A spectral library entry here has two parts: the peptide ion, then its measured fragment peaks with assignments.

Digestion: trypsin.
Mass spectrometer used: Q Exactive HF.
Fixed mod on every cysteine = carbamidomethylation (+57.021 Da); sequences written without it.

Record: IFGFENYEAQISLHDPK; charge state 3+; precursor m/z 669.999
143.118, 10; 147.113, 32 y1; 159.092, 15; 169.134, 9; 171.112, 13;
173.128, 14; 175.119, 16; 177.102, 30; 183.113, 9; 183.149, 7;
185.165, 8; 187.107, 12; 187.145, 7; 197.128, 8; 199.107, 6;
199.181, 7; 201.123, 15; 205.097, 25; 211.857, 7; 226.082, 8;
226.155, 19 y2-18; 227.102, 12; 228.134, 10; 233.164, 70 a2; 242.149, 9;
244.093, 12; 244.165, 100 y2; 249.159, 7; 253.093, 27; 254.150, 7;
261.159, 23 b2; 272.169, 6; 277.120, 12; 278.114, 10; 286.138, 12;
293.112, 7; 318.182, 13 b3; 334.140, 10 internal GFE; 359.191, 8 y3; 366.176, 9 internal LHD;
399.222, 9; 407.158, 7 internal ENY; 453.209, 30 internal SLHD; 496.251, 12 y4; 566.299, 17;
609.332, 8 y5; 611.245, 8; 642.362, 7; 677.325, 9; 694.349, 9;
696.367, 28 y6; 765.387, 21; 773.419, 8; 809.454, 15 y7; 829.432, 54;
894.421, 17; 920.474, 7 y8-17; 937.510, 8 y8; 1008.539, 22 y9; 1057.520, 13;
1137.594, 17 y10; 1138.583, 7; 1171.529, 7; 1300.629, 7 y11
Chance of being right: 99%

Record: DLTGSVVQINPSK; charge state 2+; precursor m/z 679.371
101.071, 28 Q immonium; 102.055, 15; 104.053, 19; 110.072, 46; 115.086, 7;
120.081, 70; 129.102, 68 y1-18; 130.086, 27 y1-17; 133.043, 15; 136.076, 85;
143.081, 7; 143.118, 15; 145.097, 9; 147.113, 52 y1; 157.097, 13;
157.133, 22; 159.076, 16; 169.097, 8; 171.113, 17; 171.149, 7;
173.128, 22; 175.119, 68; 183.113, 8; 185.129, 19; 185.164, 35;
186.124, 7; 187.107, 14; 187.144, 18; 191.118, 9; 197.129, 8;
199.107, 7; 199.180, 17; 200.138, 11; 201.123, 100 a2; 204.134, 8;
212.101, 7; 213.158, 8; 214.118, 16; 215.138, 20; 221.128, 8;
223.156, 7; 226.118, 20 internal GSV-18; 228.133, 20; 229.119, 47 b2; 240.133, 8;
244.128, 18 internal GSV; 249.123, 8; 256.165, 16; 282.146, 9; 287.097, 16;
327.165, 7; 331.198, 34 y3; 445.242, 28 y4; 558.334, 31 y5; 669.360, 7 y6-17;
673.371, 27; 676.362, 8; 785.464, 25 y7; 786.448, 17; 857.482, 13;
972.501, 30; 990.506, 9; 1028.566, 15 y10; 1059.499, 8
Chance of being right: 99%

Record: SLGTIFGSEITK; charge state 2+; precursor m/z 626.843
87.056, 8; 87.100, 7; 101.071, 6; 102.055, 4 E immonium; 104.053, 4;
110.071, 13; 120.081, 22 F immonium; 129.102, 20 y1-18; 130.086, 10 y1-17; 136.075, 77;
143.117, 6 internal LG-28; 147.113, 20 y1; 155.081, 9; 157.133, 5; 158.092, 5;
159.077, 6 internal GT; 159.092, 4; 169.134, 5; 171.113, 5 internal LG; 173.128, 100 a2;
175.119, 6; 185.127, 5; 187.144, 59 internal TI-28; 188.070, 4; 197.128, 6 internal TI-18;
201.123, 38 b2; 215.139, 12 internal TI; 217.081, 4 internal SE; 226.154, 7; 228.134, 4;
233.164, 4; 235.144, 24; 243.133, 4 internal EI; 244.164, 9; 248.160, 15 y2;
249.159, 18; 254.149, 13 internal LGT-18; 258.144, 11 b3; 263.138, 10; 268.165, 4;
272.159, 4 internal LGT; 277.153, 10; 283.110, 5; 323.172, 4; 341.181, 18 b4-18;
347.227, 6; 359.193, 10 b4; 361.243, 7 y3; 383.193, 7; 387.189, 4 internal GSEI;
403.161, 4; 421.173, 9 internal FGSE; 476.271, 4; 506.264, 5; 516.239, 5;
534.259, 7; 577.318, 4 y5; 634.341, 18 y6; 781.408, 31 y7; 822.442, 8;
862.464, 5; 894.487, 10 y8; 1037.536, 5; 1052.559, 13 y10
Chance of being right: 99%

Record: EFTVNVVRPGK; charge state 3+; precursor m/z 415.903
87.056, 9 N immonium; 88.040, 7; 101.071, 10; 102.055, 13 a1; 110.072, 13;
120.081, 100 F immonium; 129.102, 24 y1-18; 130.086, 16 y1-17; 131.081, 5; 132.081, 5;
136.075, 20; 143.118, 14; 145.097, 8; 147.113, 22 y1; 155.118, 11;
157.133, 5; 159.091, 19; 169.097, 8; 170.060, 17; 171.112, 6;
173.093, 6; 173.128, 80; 175.119, 18; 183.112, 8; 183.150, 6;
186.092, 12; 186.123, 29 y2-18; 187.107, 5 y2-17; 197.129, 6; 200.140, 5;
201.123, 19; 207.113, 5; 214.118, 19; 229.118, 5; 231.113, 54;
239.149, 6; 249.123, 22 a2; 255.149, 10; 259.108, 9 b2-18; 260.195, 5;
272.176, 11; 288.203, 12; 294.181, 5; 301.186, 13 y3; 315.166, 6 internal TVN;
328.216, 7 y6^2; 333.203, 5; 360.153, 7 b3-18; 385.237, 7 y7^2; 413.218, 15;
428.265, 8; 457.288, 13 y4; 458.304, 8; 469.286, 5 internal NVVR; 489.249, 10;
532.271, 15; 556.356, 46 y5; 589.349, 6; 641.375, 8; 645.355, 13;
655.424, 21 y6; 665.407, 6; 752.444, 8 y7-17; 769.466, 52 y7
Chance of being right: 99%

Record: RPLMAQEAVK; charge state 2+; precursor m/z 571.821
84.045, 23 E-18 immonium; 84.081, 60 K-17 immonium; 86.097, 58 L/I immonium; 87.056, 6; 101.071, 32 Q immonium;
102.055, 26 E immonium; 104.053, 6 M immonium; 110.071, 39; 112.087, 6 R-17 immonium; 120.081, 6;
129.066, 6; 129.102, 81 y1-18; 130.086, 64 y1-17; 133.043, 6; 136.076, 51;
143.118, 39 internal AV-28; 147.113, 100 y1; 157.109, 11; 158.092, 6; 171.113, 18 internal AV;
175.119, 17; 181.097, 6; 183.149, 16 internal PL-28; 185.165, 19; 186.087, 5;
199.106, 8; 199.180, 7; 200.102, 10 internal AQ; 200.139, 5; 211.144, 7 internal PL;
211.343, 7; 213.160, 7; 218.150, 14; 223.108, 23; 227.102, 17;
241.082, 5; 246.181, 26 y2; 258.144, 5; 317.219, 13 y3; 329.183, 10;
347.193, 5; 349.194, 13 b6^2; 356.145, 23; 399.716, 5; 405.198, 6 b7-17^2;
413.715, 29 b7^2; 427.184, 10; 498.283, 13 b4; 563.307, 7 precursor-17^2; 569.321, 18 b5;
628.376, 9; 670.313, 6; 697.379, 26 b6; 741.352, 8; 783.425, 7;
798.427, 13 a7; 809.397, 8 b7-17; 826.422, 55 b7; 869.465, 17 a8; 880.435, 6 b8-17;
897.461, 48 b8; 951.498, 8; 968.532, 37 a9; 996.529, 15 b9
Chance of being right: 99%